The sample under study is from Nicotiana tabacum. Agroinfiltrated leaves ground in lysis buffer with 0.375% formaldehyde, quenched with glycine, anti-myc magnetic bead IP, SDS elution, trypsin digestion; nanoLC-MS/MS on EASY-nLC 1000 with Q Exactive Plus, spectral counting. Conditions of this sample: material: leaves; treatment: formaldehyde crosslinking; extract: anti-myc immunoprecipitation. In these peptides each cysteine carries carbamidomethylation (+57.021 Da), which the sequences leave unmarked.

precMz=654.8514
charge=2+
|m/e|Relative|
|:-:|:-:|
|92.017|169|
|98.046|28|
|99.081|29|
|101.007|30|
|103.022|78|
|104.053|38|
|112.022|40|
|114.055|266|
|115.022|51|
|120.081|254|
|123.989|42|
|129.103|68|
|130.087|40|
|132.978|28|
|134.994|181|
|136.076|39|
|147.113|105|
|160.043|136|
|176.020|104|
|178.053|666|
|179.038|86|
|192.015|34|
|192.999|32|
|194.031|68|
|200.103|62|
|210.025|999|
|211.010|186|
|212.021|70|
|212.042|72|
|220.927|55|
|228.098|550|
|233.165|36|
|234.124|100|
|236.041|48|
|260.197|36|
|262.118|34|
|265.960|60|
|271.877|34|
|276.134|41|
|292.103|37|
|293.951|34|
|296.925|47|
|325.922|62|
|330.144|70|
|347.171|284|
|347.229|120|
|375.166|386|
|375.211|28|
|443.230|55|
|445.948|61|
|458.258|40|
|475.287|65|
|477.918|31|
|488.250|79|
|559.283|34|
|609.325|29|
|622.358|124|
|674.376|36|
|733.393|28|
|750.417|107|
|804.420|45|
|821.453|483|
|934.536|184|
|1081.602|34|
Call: (ac)-ANFLAQFQSIK
Confidence: 0.99
Modified residues: acetylation on the N-terminus; Monoisotopic mass: 1307.6874 Da; Error: +0.7 ppm; Matched intensity: 48%
Fragment assignments: 147.113 y1 | 260.197 y2 | 347.229 y3 | 475.287 y4 | 622.358 y5 | 750.417 y6 | 821.453 y7 | 934.536 y8 | 1081.602 y9 | 114.055 b1 | 228.098 b2 | 375.166 b3 | 488.250 b4 | 559.283 b5 | 129.103 y1-H2O | 130.087 y1-NH3 | 458.258 y4-NH3 | 733.393 y6-NH3 | 804.420 y7-NH3 | 200.103 a2 | 347.171 a3 | 234.124 internal NF-CO | 262.118 internal NF | 276.134 internal QF | 120.081 F immonium